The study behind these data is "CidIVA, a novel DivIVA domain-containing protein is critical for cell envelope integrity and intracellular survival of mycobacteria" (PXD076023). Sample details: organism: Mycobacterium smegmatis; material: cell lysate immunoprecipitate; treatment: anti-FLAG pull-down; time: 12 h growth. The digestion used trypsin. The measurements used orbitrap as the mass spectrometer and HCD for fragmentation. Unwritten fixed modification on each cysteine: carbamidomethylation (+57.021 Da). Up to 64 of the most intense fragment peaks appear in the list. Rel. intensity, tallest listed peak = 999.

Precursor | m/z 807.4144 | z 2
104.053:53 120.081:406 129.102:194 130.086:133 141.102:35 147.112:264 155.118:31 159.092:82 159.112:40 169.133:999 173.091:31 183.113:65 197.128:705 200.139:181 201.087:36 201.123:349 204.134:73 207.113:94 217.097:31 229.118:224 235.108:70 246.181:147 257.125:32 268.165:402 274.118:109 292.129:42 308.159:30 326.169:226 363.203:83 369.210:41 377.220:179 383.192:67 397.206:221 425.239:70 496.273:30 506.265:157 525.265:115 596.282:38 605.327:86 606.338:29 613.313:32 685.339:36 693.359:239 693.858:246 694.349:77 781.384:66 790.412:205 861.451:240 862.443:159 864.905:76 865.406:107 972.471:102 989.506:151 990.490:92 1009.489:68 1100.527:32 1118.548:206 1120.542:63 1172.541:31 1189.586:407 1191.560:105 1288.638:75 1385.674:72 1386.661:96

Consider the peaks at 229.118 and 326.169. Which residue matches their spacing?
For a gap of 97.051, the match is proline (P), with residue mass 97.053.

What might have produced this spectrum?
N(+0.98)LPVAEQAGQVEMVK, firm

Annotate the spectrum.
169.133 -> int. PV-CO; 197.128 -> int. PV; 1189.586 -> y11; 268.165 -> int. PVA; 201.123 -> a2; 147.112 -> y1; 693.858 -> y13^2 iso1; 861.451 -> y8; 693.359 -> y13^2; 326.169 -> b3; 229.118 -> b2; 397.206 -> int. PVAE; 1118.548 -> y10; 790.412 -> y7; 129.102 -> y1-H2O; 377.220 -> y3; 506.265 -> y4; 989.506 -> y9; 246.181 -> y2; 130.086 -> y1-NH3; 525.265 -> int. PVAEQ; 972.471 -> y9-NH3; 605.327 -> y5; 425.239 -> b4; 1009.489 -> b10; 104.053 -> Imm-M; 201.087 -> int. AE; 257.125 -> int. QAG; 1100.527 -> y10-H2O; 173.091 -> int. AE-CO; 496.273 -> b5; 308.159 -> b3-H2O

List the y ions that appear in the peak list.
y1, y2, y3, y4, y5, y7, y8, y9, y10, y11 and y13.

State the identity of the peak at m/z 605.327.
m/z 605.327 = y5; the last 5 residues (VEMVK), charge 1+.

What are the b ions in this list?
b2, b3, b4, b5 and b10.